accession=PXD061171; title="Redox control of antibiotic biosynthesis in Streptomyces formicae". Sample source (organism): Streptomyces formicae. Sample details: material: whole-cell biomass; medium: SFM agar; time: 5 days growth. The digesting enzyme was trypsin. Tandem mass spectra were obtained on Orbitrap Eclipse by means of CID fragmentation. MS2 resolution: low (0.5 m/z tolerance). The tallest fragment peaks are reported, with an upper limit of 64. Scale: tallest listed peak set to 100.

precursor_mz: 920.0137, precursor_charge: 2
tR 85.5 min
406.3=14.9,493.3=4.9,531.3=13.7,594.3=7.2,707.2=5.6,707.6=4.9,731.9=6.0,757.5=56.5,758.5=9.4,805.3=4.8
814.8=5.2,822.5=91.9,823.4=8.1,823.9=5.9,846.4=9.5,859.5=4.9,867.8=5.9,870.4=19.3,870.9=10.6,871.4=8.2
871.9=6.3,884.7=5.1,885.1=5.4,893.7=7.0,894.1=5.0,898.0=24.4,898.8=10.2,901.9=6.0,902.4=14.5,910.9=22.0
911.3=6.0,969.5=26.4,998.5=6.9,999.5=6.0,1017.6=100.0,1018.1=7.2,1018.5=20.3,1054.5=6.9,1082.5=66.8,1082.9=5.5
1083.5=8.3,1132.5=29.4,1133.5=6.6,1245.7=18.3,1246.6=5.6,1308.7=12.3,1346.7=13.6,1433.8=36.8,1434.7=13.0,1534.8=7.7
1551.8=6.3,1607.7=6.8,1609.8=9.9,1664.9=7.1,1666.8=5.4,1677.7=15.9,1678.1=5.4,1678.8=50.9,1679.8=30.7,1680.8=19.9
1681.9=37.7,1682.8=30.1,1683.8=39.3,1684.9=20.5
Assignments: y5+ at 531.3 | y7+ +PE at 757.5 | y8+ +L at 870.4 | y9+ +F at 1017.6 | y10+ +D at 1132.5 | y11+ +L at 1245.7 | y12+ +T at 1346.7 | y13+ +S at 1433.8 | b1+ +(+304.21)-T at 406.3 | b2+ +S at 493.3 | b3+ +T at 594.3 | b5+ +LD at 822.5 | b6+ +F at 969.5 | b7+ +L at 1082.5 | b9+ +PE at 1308.7 | b12+ +TAA at 1551.8 | b13+ +I at 1664.9 | b12-NH3+ at 1534.8 | a7+ at 1054.5 | precursor-H2O++ at 910.9 | y7+ isotope at 758.5 | b5+ isotope at 823.4 | y10+ isotope at 1133.5 | y11+ isotope at 1246.6 | y13+ isotope at 1434.7
Rank 1: (+304.21)-TSTLDFLPETAAIR
How sure: 99%
Mods: a TMTpro tag on the N-terminus | Molecular formula: C76[13C]7H136N18[15N]2O26 | Calculated mass: 1838.0110 Da | Precursor mass error: +1.0 ppm | Matched intensity: 55% | Cleavages seen: 10 of 13 | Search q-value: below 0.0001 | Organism: Streptomyces formicae | Residues the ladder does not order: P8-E9, T10-A12